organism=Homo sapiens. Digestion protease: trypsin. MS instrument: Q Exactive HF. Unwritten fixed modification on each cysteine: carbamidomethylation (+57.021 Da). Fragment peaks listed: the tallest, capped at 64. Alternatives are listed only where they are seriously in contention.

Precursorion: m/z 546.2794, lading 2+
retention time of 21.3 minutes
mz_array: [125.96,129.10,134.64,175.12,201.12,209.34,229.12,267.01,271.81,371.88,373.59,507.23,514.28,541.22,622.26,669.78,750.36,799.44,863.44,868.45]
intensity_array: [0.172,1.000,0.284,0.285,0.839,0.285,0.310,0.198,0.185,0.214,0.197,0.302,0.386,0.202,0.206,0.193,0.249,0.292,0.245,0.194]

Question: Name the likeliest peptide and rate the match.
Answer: EVLKDM(+15.99)GQR [0.99]

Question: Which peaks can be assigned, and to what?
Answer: 175.12 = y1, 201.12 = a2, 229.12 = b2, 507.23 = y4, 514.28 = prec-CH4SO++, 622.26 = y5, 750.36 = y6, 799.44 = y7-CH4SO, 863.44 = y7

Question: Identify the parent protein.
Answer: Mitochondrial import inner membrane translocase subunit Tim22 (TIMM22, Q9Y584), residues 113 to 121.

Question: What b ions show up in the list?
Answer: b2.

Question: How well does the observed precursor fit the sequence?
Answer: Calculated m/z 546.2793 implies an error of +0.1 ppm.